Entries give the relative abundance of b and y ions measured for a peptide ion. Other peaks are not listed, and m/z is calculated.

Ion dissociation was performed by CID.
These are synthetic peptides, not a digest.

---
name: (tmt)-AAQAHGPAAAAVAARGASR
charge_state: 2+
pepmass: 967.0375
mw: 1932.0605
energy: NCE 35
peaks:
  301.207: 9  # b1
  372.244: 28  # b2
  390.210: 12  # y4
  500.303: 53  # b3
  500.786: 9  # y11^2+
  536.305: 9  # y12^2+
  546.311: 9  # y5
  571.340: 100  # b4
  573.815: 25  # b11^2+
  613.342: 9  # y14^2+
  658.867: 12  # b13^2+
  681.871: 34  # y15^2+
  688.385: 9  # y7
  694.386: 3  # b14^2+
  708.399: 88  # b5
  717.390: 9  # y16^2+
  765.421: 44  # b6
  772.436: 56  # b15^2+
  781.419: 12  # y17^2+
  787.453: 6  # y8
  800.947: 19  # b16^2+
  816.938: 53  # y18^2+
  836.466: 28  # b17^2+
  858.490: 56  # y9
  862.473: 9  # b7
  929.528: 47  # y10
  933.510: 38  # b8
  1000.565: 16  # y11
  1004.547: 41  # b9
  1075.585: 50  # b10
  1146.622: 22  # b11
  1168.655: 19  # y13
  1225.676: 53  # y14
  1245.690: 31  # b12
  1316.727: 22  # b13
  1362.735: 31  # y15
  1387.764: 16  # b14
  1433.772: 9  # y16
  1543.865: 12  # b15
  1632.868: 3  # y18
  1671.924: 3  # b17
  1758.956: 28  # b18

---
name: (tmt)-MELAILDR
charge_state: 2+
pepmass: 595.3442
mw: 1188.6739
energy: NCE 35
peaks:
  175.119: 36  # y1
  290.146: 5  # y2
  350.721: 1  # y6^2+
  361.211: 13  # b1
  403.230: 6  # y3
  490.253: 43  # b2
  516.314: 12  # y4
  587.351: 17  # y5
  603.337: 20  # b3
  674.374: 64  # b4
  700.435: 30  # y6
  787.459: 63  # b5
  829.478: 22  # y7
  900.543: 23  # b6
  1015.570: 100  # b7

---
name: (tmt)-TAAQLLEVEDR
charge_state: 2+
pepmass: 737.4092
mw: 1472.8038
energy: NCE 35
peaks:
  290.146: 35  # y2
  324.153: 1  # y5^2+
  331.218: 21  # b1
  402.255: 29  # b2
  419.188: 4  # y3
  437.237: 3  # y7^2+
  473.292: 56  # b3
  501.267: 10  # y8^2+
  518.257: 50  # y4
  536.785: 5  # y9^2+
  572.304: 26  # y10^2+
  601.351: 78  # b4
  647.299: 23  # y5
  714.435: 100  # b5
  760.384: 28  # y6
  827.519: 55  # b6
  873.468: 24  # y7
  956.561: 94  # b7
  1001.526: 26  # y8
  1055.630: 38  # b8
  1072.563: 45  # y9
  1143.600: 49  # y10
  1184.672: 49  # b9
  1299.699: 69  # b10

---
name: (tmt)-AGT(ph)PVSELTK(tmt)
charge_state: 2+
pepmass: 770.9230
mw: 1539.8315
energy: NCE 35
peaks:
  301.207: 2  # b1
  358.229: 2  # b2
  376.276: 10  # y1
  477.323: 3  # y2
  539.243: 6  # b3
  590.407: 5  # y3
  592.312: 1  # y8^2+
  620.823: 1  # y9^2+
  719.450: 4  # y4
  735.364: 6  # b5
  806.482: 6  # y5
  905.551: 1  # y6
  951.439: 2  # b7
  1002.603: 100  # y7
  1064.523: 1  # b8
  1165.570: 4  # b9

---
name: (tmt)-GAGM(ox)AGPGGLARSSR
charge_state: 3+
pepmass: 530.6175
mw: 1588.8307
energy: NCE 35
peaks:
  175.119: 23  # y1
  253.146: 6  # y4^2+
  262.151: 8  # y2
  287.192: 8  # b1
  288.664: 3  # y5^2+
  345.206: 23  # y6^2+
  349.183: 25  # y3
  358.229: 13  # b2
  373.717: 10  # y7^2+
  402.228: 2  # y8^2+
  415.250: 39  # b3
  450.754: 48  # y9^2+
  479.265: 27  # y10^2+
  505.284: 25  # y4
  514.783: 92  # y11^2+
  562.286: 51  # b4
  576.321: 8  # y5
  588.301: 6  # y12^2+
  616.812: 15  # y13^2+
  621.335: 28  # b12^2+
  633.323: 29  # b5
  652.330: 9  # y14^2+
  664.851: 17  # b13^2+
  689.405: 8  # y6
  690.344: 76  # b6
  708.367: 100  # b14^2+
  746.427: 4  # y7
  787.397: 7  # b7
  803.448: 5  # y8
  844.418: 2  # b8
  900.501: 7  # y9
  901.440: 10  # b9
  957.522: 2  # y10
  1085.561: 1  # b11

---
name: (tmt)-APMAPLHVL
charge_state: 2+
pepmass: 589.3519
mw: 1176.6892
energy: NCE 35
peaks:
  301.207: 2  # b1
  368.229: 4  # y3
  474.270: 100  # b7^2+
  523.805: 90  # b8^2+
  529.301: 2  # b3
  578.366: 4  # y5
  600.338: 11  # b4
  810.474: 27  # b6
  877.496: 2  # y8
  947.533: 2  # b7

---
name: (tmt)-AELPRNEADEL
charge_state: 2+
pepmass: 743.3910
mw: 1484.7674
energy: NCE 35
peaks:
  301.207: 2  # b1
  398.748: 2  # b5^2+
  430.250: 9  # b2
  455.769: 3  # b6^2+
  520.290: 9  # b7^2+
  543.334: 10  # b3
  555.809: 3  # b8^2+
  576.251: 2  # y5
  613.322: 100  # b9^2+
  677.844: 36  # b10^2+
  690.294: 1  # y6
  796.488: 2  # b5
  943.448: 6  # y8
  1056.532: 6  # y9
  1185.575: 2  # y10

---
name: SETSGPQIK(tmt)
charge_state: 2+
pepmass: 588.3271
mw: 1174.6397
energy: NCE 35
peaks:
  217.082: 6  # b2
  318.130: 8  # b3
  357.739: 22  # y4^2+
  376.276: 100  # y1
  386.250: 13  # y5^2+
  405.162: 5  # b4
  429.766: 32  # y6^2+
  462.183: 15  # b5
  480.290: 78  # y7^2+
  489.360: 28  # y2
  544.811: 14  # y8^2+
  559.236: 6  # b6
  617.418: 5  # y3
  687.294: 8  # b7
  714.471: 54  # y4
  771.493: 42  # y5
  800.378: 33  # b8
  858.525: 20  # y6
  959.572: 4  # y7

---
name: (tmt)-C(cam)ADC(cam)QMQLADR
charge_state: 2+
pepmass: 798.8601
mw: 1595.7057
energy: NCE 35
peaks:
  361.183: 3  # y3
  390.201: 15  # b1
  461.238: 9  # b2
  474.267: 7  # y4
  576.265: 100  # b3
  602.326: 4  # y5
  733.366: 11  # y6
  736.296: 7  # b4
  861.425: 5  # y7
  864.354: 27  # b5
  995.395: 17  # b6
  1021.455: 96  # y8
  1123.453: 22  # b7
  1136.482: 15  # y9
  1207.519: 17  # y10
  1236.537: 12  # b8
  1307.574: 7  # b9
  1422.601: 51  # b10

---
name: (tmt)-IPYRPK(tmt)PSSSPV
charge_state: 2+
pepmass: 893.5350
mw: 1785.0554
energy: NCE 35
peaks:
  343.254: 31  # b1
  440.307: 1  # b2
  573.288: 3  # y6
  592.353: 2  # y9^2+
  603.370: 3  # b3
  607.395: 10  # b6^2+
  655.921: 2  # b7^2+
  673.885: 1  # y10^2+
  699.437: 10  # b8^2+
  722.411: 38  # y11^2+
  742.953: 19  # b9^2+
  759.471: 9  # b4
  786.469: 58  # b10^2+
  834.995: 27  # b11^2+
  856.524: 3  # b5
  930.546: 2  # y7
  1027.599: 15  # y8
  1183.700: 4  # y9
  1213.782: 12  # b6
  1346.763: 2  # y10
  1397.867: 2  # b8
  1443.816: 100  # y11
  1484.899: 2  # b9
  1571.931: 5  # b10

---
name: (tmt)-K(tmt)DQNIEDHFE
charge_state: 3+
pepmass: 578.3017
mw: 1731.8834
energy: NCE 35
peaks:
  294.218: 1  # b1^2+
  295.129: 15  # y2
  351.731: 33  # b2^2+
  415.760: 2  # b3^2+
  432.188: 6  # y3
  472.782: 9  # b4^2+
  529.324: 59  # b5^2+
  547.215: 7  # y4
  593.845: 22  # b6^2+
  651.359: 100  # b7^2+
  676.257: 1  # y5
  702.455: 3  # b2
  719.888: 66  # b8^2+
  789.341: 5  # y6
  793.422: 1  # b9^2+
  1031.443: 3  # y8
  1301.710: 1  # b7

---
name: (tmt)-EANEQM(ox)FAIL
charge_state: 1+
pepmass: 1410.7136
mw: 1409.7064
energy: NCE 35
peaks:
  544.293: 4  # b3
  673.335: 10  # b4
  801.394: 16  # b5
  948.429: 11  # b6
  1095.498: 21  # b7
  1166.535: 53  # b8
  1279.619: 100  # b9

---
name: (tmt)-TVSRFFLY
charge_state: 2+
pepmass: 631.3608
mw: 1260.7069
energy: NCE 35
peaks:
  182.081: 1  # y1
  295.165: 10  # y2
  331.218: 11  # b1
  337.213: 22  # b4^2+
  410.748: 8  # b5^2+
  430.286: 11  # b2
  484.282: 43  # b6^2+
  517.318: 7  # b3
  540.824: 100  # b7^2+
  589.302: 4  # y4
  673.419: 4  # b4
  745.403: 4  # y5
  820.488: 2  # b5
  832.435: 12  # y6
  931.504: 19  # y7
  967.556: 8  # b6
  1080.640: 5  # b7

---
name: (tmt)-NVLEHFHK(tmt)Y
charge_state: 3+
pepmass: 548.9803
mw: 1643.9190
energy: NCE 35
peaks:
  182.081: 2  # y1
  338.703: 21  # y3^2+
  344.213: 2  # b1
  412.237: 100  # y4^2+
  443.282: 5  # b2
  480.766: 23  # y5^2+
  485.271: 22  # b6^2+
  539.339: 51  # y2
  553.801: 7  # b7^2+
  556.366: 7  # b3
  601.830: 3  # y7^2+
  651.364: 2  # y8^2+
  676.398: 56  # y3
  685.408: 42  # b4
  732.430: 2  # b8^2+
  822.467: 23  # b5
  823.466: 19  # y4
  969.536: 10  # b6